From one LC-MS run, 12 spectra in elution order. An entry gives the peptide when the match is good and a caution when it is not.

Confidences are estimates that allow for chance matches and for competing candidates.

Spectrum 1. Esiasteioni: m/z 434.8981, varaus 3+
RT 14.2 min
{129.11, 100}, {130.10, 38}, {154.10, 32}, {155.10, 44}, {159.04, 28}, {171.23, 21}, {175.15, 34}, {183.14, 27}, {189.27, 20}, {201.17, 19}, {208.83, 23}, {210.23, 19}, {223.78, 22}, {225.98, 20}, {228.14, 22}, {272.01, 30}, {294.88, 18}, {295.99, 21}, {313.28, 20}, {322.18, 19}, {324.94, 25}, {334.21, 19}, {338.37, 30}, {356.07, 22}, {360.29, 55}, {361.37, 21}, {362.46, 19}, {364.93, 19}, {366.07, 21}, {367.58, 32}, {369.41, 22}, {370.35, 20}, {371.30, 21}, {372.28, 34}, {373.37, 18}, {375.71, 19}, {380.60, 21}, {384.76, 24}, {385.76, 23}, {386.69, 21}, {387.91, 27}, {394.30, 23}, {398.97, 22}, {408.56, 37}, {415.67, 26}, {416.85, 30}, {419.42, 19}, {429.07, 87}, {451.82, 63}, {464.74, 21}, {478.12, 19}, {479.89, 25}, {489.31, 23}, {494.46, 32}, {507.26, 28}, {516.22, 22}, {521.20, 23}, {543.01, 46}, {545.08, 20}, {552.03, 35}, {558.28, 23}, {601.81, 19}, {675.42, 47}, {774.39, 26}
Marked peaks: 175.15 y(1) +R | 360.29 y(3) +KG | 489.31 y(4) +E | 675.42 y(5) +W | 338.37 y(5)(2+) | 774.39 y(6) +V | 387.91 y(6)(2+) | 451.82 y(7)(2+) +K | 516.22 y(8)(2+) +E | 552.03 y(9)(2+) +A | 201.17 b(2) +EA | 183.14 b(2)-H2O | 429.07 precursor-H2O(3+) | 159.04 imm(W)
Best match: EAAEKVWEKGR
Assignment confidence: 0.99

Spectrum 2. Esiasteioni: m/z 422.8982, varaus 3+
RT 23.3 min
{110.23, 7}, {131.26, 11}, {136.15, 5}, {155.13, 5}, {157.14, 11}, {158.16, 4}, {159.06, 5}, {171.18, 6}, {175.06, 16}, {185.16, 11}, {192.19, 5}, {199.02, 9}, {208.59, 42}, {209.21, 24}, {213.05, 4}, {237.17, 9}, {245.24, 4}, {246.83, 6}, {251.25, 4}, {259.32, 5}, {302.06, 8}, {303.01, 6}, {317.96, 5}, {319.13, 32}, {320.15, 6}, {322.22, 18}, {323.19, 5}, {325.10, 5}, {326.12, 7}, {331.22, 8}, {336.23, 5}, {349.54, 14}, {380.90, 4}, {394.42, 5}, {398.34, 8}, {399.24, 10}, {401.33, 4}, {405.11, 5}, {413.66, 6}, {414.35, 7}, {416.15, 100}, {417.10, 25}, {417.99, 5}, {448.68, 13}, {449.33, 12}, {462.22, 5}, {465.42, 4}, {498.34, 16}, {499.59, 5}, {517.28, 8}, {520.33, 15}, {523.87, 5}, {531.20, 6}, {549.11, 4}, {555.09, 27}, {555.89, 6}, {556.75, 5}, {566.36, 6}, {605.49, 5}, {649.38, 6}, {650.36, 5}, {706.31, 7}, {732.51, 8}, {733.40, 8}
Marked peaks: 175.06 y(1) +R | 319.13 y(3) +GS | 416.15 y(4) +P | 208.59 y(4)(2+) | 517.28 y(5) +T | 185.16 b(2) +AL | 322.22 b(3) +H | 520.33 b(5) +VV | 649.38 b(6) +E | 157.14 a(2) or y(1)-H2O | 399.24 y(4)-NH3 or y(11)(3+) | 417.10 y(4)+i
Best match: ALHVVETTPGSR
Assignment confidence: 0.99

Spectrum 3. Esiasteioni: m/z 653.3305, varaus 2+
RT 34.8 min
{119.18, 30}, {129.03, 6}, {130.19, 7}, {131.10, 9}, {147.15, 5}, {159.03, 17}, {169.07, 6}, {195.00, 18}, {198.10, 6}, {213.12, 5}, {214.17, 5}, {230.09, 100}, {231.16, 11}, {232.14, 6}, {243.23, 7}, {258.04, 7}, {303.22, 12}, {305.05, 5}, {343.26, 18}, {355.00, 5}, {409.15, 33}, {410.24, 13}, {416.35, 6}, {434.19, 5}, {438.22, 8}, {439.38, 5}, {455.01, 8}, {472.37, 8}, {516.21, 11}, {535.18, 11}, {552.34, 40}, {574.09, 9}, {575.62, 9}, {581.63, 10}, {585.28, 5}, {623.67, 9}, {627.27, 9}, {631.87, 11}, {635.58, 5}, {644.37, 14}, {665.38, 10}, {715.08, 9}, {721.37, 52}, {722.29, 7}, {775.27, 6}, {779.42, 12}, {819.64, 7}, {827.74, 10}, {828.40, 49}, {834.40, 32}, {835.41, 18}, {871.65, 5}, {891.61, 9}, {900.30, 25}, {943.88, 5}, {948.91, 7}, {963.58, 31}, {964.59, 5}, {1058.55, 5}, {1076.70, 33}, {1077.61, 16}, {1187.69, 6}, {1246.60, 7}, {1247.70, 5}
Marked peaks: 147.15 y(1) +K | 305.05 y(3) +SA | 434.19 y(4) +E | 535.18 y(5) +T | 721.37 y(7) +GE | 834.40 y(8) +L | 963.58 y(9) +E | 1076.70 y(10) +L | 230.09 b(2) +TQ | 343.26 b(3) +L | 472.37 b(4) +E | 585.28 b(5) +L | 129.03 y(1)-H2O | 130.19 y(1)-NH3 | 416.35 y(4)-H2O | 1058.55 y(10)-H2O | 1187.69 y(11)-NH3 | 213.12 b(2)-NH3 | 644.37 precursor-H2O(2+) | 722.29 y(7)+i | 835.41 y(8)+i | 964.59 y(9)+i | 1077.61 y(10)+i
Best match: TQLELGETESAK
Assignment confidence: 0.99

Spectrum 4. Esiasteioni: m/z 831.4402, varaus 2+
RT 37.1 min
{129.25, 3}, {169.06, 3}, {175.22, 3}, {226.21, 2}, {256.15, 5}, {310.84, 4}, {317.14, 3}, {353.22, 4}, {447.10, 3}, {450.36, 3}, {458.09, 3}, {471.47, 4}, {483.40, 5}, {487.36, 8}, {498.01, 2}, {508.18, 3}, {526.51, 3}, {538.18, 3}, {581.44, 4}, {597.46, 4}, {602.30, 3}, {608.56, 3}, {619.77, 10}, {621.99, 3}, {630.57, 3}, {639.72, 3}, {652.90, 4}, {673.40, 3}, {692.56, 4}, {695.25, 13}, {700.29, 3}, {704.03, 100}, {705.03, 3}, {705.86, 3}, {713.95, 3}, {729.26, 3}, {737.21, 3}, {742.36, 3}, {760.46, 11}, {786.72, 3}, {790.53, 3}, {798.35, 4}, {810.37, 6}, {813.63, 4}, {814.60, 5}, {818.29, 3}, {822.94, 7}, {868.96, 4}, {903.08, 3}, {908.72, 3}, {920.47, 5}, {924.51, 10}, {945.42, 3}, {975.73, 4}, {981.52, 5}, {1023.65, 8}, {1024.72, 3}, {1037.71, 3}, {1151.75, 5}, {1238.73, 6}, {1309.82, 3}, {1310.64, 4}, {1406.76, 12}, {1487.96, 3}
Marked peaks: 175.22 y(1) +R | 487.36 y(4) +QLA | 602.30 y(5) +D | 673.40 y(6) +A | 810.37 y(7) +H | 924.51 y(8) +N | 1023.65 y(9) +V | 1151.75 y(11) +GA | 1238.73 y(12) +S | 619.77 y(12)(2+) | 1309.82 y(13) +A | 1406.76 y(14) +P | 704.03 y(14)(2+) | 760.46 y(15)(2+) +L | 256.15 b(3) +AAL | 353.22 b(4) +P | 1487.96 b(16) | 483.40 a(6) | 695.25 y(14)-H2O(2+) or y(14)-NH3(2+) | 1024.72 y(9)+i
Best match: AALPASGAVNHADQLAR
Assignment confidence: 0.99

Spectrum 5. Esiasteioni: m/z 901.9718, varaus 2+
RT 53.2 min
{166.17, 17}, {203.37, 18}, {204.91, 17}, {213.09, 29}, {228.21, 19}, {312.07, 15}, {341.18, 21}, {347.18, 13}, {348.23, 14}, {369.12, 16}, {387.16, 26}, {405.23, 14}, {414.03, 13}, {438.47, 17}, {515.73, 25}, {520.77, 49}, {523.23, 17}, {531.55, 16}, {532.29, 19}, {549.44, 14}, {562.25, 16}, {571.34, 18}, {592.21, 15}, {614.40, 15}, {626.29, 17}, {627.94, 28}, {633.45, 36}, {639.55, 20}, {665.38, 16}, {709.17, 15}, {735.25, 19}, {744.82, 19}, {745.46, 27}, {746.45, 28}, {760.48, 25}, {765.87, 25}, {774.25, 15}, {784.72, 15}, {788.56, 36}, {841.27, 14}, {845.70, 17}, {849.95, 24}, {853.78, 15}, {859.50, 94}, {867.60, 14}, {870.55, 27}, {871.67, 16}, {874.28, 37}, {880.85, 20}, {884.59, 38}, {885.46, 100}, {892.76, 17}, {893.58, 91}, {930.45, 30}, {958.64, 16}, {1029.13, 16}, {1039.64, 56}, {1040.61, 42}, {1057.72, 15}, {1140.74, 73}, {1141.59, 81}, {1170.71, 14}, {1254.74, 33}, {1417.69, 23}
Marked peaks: 633.45 y(7) | 845.70 y(9) +VL | 1039.64 y(11) +HG | 520.77 y(11)(2+) | 1140.74 y(12) +T | 709.17 y(14)(2+) +YI | 387.16 b(4) | 958.64 b(9) | 1057.72 b(10) +V | 1170.71 b(11) +L | 369.12 b(4)-H2O | 532.29 b(5)-H2O | 746.45 y(8) or b(7)-H2O | 1040.61 y(11)+i
Best match: EVSAYITHGVLSGGAVSR
Assignment confidence: 0.90

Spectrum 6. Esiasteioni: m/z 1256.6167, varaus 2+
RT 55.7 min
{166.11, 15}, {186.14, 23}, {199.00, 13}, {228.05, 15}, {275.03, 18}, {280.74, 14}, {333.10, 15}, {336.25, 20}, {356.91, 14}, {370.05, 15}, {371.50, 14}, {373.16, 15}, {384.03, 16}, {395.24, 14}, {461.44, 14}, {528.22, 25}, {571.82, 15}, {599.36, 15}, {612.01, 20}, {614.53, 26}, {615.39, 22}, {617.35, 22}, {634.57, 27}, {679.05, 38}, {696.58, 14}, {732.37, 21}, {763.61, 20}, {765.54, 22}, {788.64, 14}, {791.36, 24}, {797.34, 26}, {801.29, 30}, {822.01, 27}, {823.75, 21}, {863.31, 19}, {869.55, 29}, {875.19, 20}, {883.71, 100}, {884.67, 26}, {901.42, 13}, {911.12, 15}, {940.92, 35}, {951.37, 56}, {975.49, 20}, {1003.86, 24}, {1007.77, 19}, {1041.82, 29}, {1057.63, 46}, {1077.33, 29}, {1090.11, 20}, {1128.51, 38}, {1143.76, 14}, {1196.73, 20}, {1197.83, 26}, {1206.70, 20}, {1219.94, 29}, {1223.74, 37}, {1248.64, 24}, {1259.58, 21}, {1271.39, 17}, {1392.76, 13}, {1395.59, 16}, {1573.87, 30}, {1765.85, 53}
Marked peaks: 732.37 y(7) | 869.55 y(8) +H | 940.92 y(9) +A | 1206.70 y(11) +EH | 1392.76 y(13) +AD | 1765.85 y(16) +PYI | 883.71 y(16)(2+) | 975.49 y(18)(2+) +AL | 634.57 b(6) | 1007.77 b(9) +LPY | 617.35 b(6)-NH3 | 1077.33 b(20)(2+) or y(10)
Best match: TFANEALPYIADEHAHSATLANR
Assignment confidence: 0.90

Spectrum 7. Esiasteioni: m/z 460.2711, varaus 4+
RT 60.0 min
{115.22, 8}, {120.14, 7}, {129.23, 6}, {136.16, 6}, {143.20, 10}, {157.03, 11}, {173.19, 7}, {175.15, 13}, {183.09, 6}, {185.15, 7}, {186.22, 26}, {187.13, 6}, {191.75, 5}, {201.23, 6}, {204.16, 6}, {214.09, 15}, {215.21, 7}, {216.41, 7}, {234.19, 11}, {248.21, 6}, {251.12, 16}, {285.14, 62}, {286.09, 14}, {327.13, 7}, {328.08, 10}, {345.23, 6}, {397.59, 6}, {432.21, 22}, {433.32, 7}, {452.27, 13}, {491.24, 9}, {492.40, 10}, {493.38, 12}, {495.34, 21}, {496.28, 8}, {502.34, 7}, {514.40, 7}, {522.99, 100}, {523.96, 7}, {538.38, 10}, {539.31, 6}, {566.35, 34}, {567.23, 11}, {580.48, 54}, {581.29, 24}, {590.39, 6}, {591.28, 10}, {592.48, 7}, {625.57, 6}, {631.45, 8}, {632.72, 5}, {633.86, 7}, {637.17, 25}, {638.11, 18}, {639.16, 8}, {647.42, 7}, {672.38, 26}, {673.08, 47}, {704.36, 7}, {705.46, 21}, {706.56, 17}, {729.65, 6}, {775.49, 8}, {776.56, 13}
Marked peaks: 175.15 y(1) +R | 345.23 y(3) +GI | 173.19 y(3)(2+) | 432.21 y(4) +S | 775.49 y(7) +ETI | 522.99 y(9)(2+) +LR | 580.48 y(10)(2+) +D | 637.17 y(11)(2+) +I | 672.38 y(12)(2+) +A | 285.14 b(2) +RQ | 143.20 b(2)(2+) | 191.75 b(3)(2+) +P | 495.34 b(4) +L | 248.21 b(4)(2+) | 566.35 b(5) +A | 647.42 b(11)(2+) | 538.38 a(5) | 433.32 y(4)+i | 496.28 b(4)+i | 567.23 b(5)+i
Best match: RQPLAIDLRETISGIR
Assignment confidence: 0.99

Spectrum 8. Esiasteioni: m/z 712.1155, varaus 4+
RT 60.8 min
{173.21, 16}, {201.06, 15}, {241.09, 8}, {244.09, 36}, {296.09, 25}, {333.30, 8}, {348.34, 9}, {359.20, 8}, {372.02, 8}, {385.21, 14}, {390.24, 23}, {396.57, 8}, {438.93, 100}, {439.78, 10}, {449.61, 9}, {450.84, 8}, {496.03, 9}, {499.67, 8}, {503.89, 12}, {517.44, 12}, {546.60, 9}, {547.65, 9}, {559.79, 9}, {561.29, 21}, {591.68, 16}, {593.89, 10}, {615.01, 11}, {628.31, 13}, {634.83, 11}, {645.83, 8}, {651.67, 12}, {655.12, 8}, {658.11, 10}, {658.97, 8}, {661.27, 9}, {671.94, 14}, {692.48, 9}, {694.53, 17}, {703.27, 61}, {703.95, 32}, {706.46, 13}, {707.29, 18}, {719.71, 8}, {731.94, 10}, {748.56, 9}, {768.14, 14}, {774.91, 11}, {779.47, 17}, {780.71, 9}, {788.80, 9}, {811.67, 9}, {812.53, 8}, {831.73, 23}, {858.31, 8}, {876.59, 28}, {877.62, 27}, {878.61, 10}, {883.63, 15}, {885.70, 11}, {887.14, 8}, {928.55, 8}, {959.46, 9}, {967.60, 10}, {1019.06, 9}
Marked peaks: 779.47 y(6) | 876.59 y(7) +P | 438.93 y(7)(2+) | 201.06 b(2) +LS | 173.21 a(2)
Best match: LSLVDDGGVGPAHPWQGSPVPPEHQIR
Assignment confidence: 0.60

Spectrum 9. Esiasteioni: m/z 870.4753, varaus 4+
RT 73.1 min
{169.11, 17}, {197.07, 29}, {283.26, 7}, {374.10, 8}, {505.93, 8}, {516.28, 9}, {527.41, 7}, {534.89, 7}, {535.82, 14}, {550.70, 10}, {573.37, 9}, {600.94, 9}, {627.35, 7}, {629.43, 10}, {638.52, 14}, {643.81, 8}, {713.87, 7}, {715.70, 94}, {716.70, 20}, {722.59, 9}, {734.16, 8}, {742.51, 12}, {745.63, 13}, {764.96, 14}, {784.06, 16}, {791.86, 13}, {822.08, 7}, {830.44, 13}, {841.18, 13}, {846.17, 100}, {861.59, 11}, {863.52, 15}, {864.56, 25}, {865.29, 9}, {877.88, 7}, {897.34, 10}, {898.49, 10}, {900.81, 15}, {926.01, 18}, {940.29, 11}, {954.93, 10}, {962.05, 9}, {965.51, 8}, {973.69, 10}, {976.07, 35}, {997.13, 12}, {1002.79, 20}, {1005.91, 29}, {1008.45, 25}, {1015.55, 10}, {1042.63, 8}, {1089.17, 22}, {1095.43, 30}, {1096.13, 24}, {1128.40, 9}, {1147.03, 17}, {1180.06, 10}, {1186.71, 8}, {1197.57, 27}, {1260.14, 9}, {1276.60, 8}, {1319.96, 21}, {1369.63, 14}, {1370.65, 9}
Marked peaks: 715.70 y(13)(2+) | 900.81 y(17)(2+) | 600.94 y(17)(3+) | 1005.91 y(19)(2+) +PL | 1147.03 y(22)(2+) +PGK | 764.96 y(22)(3+) | 1197.57 y(23)(2+) +T | 1276.60 y(25)(2+) +GT | 1319.96 y(26)(2+) +S | 1369.63 y(27)(2+) +V | 197.07 b(2) +VP | 742.51 b(7) | 784.06 b(16)(2+) | 1180.06 b(25)(2+) | 169.11 a(2) | 516.28 a(5) | 638.52 y(11)(2+) or y(18)(3+) | 1008.45 y(8) or y(30)(3+)
Best match: VPPYSVVVSGTTPGKPLPDGTPGPGLYC(+57.02)AVIVKR
Assignment confidence: 0.90

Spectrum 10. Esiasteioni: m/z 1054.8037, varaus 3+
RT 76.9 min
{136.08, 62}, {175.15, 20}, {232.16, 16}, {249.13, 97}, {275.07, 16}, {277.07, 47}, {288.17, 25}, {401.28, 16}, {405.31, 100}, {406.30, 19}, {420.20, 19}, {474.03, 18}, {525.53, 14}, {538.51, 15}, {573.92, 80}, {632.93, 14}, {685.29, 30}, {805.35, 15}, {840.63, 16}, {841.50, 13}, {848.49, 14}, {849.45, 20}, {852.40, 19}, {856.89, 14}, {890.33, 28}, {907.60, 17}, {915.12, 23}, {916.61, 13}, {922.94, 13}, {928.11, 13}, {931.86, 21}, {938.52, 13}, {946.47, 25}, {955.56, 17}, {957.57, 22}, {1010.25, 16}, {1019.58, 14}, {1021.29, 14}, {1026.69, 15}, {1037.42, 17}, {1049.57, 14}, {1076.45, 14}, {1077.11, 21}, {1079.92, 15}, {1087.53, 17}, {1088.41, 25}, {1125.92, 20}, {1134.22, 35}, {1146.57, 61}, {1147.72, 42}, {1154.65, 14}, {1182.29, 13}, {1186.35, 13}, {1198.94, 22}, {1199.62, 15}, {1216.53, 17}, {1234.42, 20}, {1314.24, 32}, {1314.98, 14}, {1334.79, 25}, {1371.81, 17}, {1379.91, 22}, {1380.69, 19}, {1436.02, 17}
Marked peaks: 175.15 y(1) +R | 288.17 y(2) +L | 401.28 y(3) +I | 538.51 y(4) +H | 685.29 y(5) +F | 848.49 y(6) +Y | 1049.57 y(8) +SN | 525.53 y(8)(2+) | 1146.57 y(9) +P | 573.92 y(9)(2+) | 1334.79 y(11) +ST | 805.35 y(13)(2+) +NC(+57.02) | 840.63 y(14)(2+) +A | 890.33 y(15)(2+) +V | 1019.58 y(17)(2+) +MQ | 1076.45 y(18)(2+) +N | 1134.22 y(19)(2+) +D | 1198.94 y(20)(2+) +E | 1234.42 y(21)(2+) +A | 1314.24 y(22)(2+) +C(+57.02) | 1379.91 y(23)(2+) +M | 277.07 b(2) +YL | 405.31 b(3) +Q | 915.12 b(15)(2+) | 249.13 a(2) | 136.08 imm(Y) | 406.30 b(3)+i | 1147.72 y(9)+i
Best match: YLQMC(+57.02)AEDNMQVANC(+57.02)STPSNYFHILR
Assignment confidence: 0.99

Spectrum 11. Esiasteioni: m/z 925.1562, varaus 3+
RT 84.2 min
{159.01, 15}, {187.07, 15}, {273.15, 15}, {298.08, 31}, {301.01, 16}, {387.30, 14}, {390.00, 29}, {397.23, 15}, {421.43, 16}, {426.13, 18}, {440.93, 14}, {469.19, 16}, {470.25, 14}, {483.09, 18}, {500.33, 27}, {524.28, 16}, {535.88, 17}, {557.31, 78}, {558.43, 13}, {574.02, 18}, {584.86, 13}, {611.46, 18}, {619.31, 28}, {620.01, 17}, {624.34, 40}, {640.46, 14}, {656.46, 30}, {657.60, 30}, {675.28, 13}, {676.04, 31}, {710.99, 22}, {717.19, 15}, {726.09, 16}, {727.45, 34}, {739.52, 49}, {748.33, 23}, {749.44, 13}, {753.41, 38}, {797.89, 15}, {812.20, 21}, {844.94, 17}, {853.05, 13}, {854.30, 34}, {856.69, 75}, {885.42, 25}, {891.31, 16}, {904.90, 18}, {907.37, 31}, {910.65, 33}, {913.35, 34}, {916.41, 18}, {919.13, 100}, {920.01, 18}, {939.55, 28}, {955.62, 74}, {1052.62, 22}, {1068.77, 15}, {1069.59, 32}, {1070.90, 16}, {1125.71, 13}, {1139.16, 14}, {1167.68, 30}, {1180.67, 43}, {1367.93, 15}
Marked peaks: 500.33 y(4) | 557.31 y(5) +G | 656.46 y(6) +V | 727.45 y(7) +A | 856.69 y(8) +E | 955.62 y(9) +V | 1068.77 y(10) +L | 1125.71 y(11) +G | 298.08 b(3) +VTP | 919.13 precursor-H2O(3+) | 558.43 y(5)+i
Best match: VTPAEGQPHILGYDAVGLVEAVGPEVR
Assignment confidence: 0.90

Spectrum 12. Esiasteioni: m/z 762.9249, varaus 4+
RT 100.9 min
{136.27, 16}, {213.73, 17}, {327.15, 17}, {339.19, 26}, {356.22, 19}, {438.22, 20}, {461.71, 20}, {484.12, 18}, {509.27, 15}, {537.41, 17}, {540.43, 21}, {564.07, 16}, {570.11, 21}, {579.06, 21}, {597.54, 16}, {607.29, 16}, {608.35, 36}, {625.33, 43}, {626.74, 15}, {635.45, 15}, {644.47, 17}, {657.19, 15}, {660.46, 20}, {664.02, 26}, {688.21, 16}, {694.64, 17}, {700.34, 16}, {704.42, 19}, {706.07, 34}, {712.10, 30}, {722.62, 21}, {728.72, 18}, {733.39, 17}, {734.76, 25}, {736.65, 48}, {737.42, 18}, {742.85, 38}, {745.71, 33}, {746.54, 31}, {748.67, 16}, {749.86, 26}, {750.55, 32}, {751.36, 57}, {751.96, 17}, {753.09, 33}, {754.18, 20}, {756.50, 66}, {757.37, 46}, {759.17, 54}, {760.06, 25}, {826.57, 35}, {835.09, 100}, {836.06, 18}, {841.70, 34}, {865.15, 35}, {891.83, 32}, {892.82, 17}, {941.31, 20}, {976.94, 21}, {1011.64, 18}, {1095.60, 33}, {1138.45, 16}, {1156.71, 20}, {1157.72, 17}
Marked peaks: 660.46 y(6) | 1156.71 y(11) | 579.06 y(11)(2+) | 664.02 y(13)(2+) +IG | 749.86 y(15)(2+) +GD | 835.09 y(17)(2+) +GL | 891.83 y(18)(2+) +L | 941.31 y(19)(2+) +V | 976.94 y(20)(2+) +A | 356.22 b(3) +QNL | 625.33 b(6) +VAV | 339.19 b(3)-NH3 | 509.27 b(5)-NH3 | 608.35 b(6)-NH3 | 438.22 b(4)-NH3 or y(8)(2+) | 607.29 b(6)-H2O or y(12)(2+) | 1157.72 y(11)+i
Best match: QNLVAVLSNGTAVLGLGDIGPLASKPVMEGK
Assignment confidence: 0.99

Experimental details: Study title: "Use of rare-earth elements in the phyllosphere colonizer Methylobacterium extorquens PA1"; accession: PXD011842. This one is from Methylorubrum extorquens PA1. Sample conditions: strain: PA1; material: bacterial cells; setting: in planta (Arabidopsis thaliana phyllosphere). Digestion of the proteins employed trypsin. The instrument in this experiment was Orbitrap Fusion; ions were fragmented by HCD. Fragment tolerance: 0.5 m/z.